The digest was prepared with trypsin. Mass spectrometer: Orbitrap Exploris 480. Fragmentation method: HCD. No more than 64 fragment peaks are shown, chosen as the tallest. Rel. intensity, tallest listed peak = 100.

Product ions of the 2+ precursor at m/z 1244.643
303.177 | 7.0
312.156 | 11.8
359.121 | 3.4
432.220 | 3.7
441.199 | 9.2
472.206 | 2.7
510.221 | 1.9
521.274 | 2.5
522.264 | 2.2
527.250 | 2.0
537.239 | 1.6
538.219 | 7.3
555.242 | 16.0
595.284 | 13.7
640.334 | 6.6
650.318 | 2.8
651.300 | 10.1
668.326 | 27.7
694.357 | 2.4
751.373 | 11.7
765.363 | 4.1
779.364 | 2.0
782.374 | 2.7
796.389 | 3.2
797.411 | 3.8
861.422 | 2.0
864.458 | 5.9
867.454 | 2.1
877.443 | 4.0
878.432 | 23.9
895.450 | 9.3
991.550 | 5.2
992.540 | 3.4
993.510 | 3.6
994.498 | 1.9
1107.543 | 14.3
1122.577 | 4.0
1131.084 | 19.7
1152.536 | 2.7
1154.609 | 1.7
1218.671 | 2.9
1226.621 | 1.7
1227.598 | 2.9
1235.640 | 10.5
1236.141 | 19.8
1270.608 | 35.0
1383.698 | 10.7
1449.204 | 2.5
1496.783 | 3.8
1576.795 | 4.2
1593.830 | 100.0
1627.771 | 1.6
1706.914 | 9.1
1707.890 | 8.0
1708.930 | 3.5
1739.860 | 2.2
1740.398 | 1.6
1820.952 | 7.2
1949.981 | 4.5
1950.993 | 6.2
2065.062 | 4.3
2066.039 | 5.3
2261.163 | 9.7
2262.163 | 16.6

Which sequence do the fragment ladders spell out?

The precursor ion (m/z 1244.643, charge 2+) has a neutral mass of 2487.271 Da.

Starting from water plus a proton (19.018), the y series reads from the C-terminus:
y? 303.177: +284.159 = a gap that could be Q + R
y? 432.220: +129.043 = E
y? 595.284: +163.064 = Y
y? 694.357: +99.073 = V
y? 751.373: +57.016 = G
y? 864.458: +113.085 = L/I
y? 993.510: +129.052 = E
y? 1107.543: +114.033 = N
y? 1270.608: +163.065 = Y
y? 1383.698: +113.090 = L/I
y? 1496.783: +113.085 = L/I
y? 1593.830: +97.047 = P
y? 1706.914: +113.084 = L/I
y? 1820.952: +114.038 = N
y? 1949.981: +129.029 = E
From the last y ion to the whole peptide (MH+): 538.30 = a gap, not read here

Reading from the N-terminal end, the b series starts at a proton (1.007):
b? 668.326: +667.319 = a gap, not read here
b? 782.374: +114.048 = N
b? 895.450: +113.076 = L/I
b? 1218.671: +323.221 = a gap, not read here

Result: {538.30}ENLPLLYNELGVYE{284.159}, incomplete where a mass is shown. Leu and Ile weigh the same, so both are written L.

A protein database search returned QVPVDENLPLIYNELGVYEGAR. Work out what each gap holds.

538.30 = QVPVD (calculated 538.275)
284.159 = GAR (calculated 284.160)
The whole peptide comes to 2487.265 Da, against 2487.271 measured.

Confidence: firm, 99%
Annotation: 303.177 y3+; 312.156 PVD internal; 359.121 DEN internal; 432.220 y4+; 441.199 PVDE internal; 472.206 DENL internal; 521.274 b5-H2O+; 522.264 b5-NH3+; 555.242 PVDEN internal; 595.284 y5+; 640.334 a6+; 650.318 b6-H2O+; 651.300 b6-NH3+; 668.326 b6+; 694.357 y6+; 751.373 y7+; 782.374 b7+; 797.411 y14++; 864.458 y8+; 867.454 a8+; 877.443 b8-H2O+; 878.432 b8-NH3+; 895.450 b8+; 993.510 y9+; 1107.543 y10+; 1122.577 y20-NH3++; 1131.084 y20++; 1218.671 b11+; 1235.640 precursor-H2O++; 1236.141 precursor-NH3++; 1270.608 y11+; 1383.698 y12+; 1496.783 y13+; 1576.795 y14-NH3+; 1593.830 y14+; 1706.914 y15+; 1820.952 y16+; 1949.981 y17+; 1950.993 y17+ 13C; 2065.062 y18+; 2261.163 y20+; 2262.163 y20+ 13C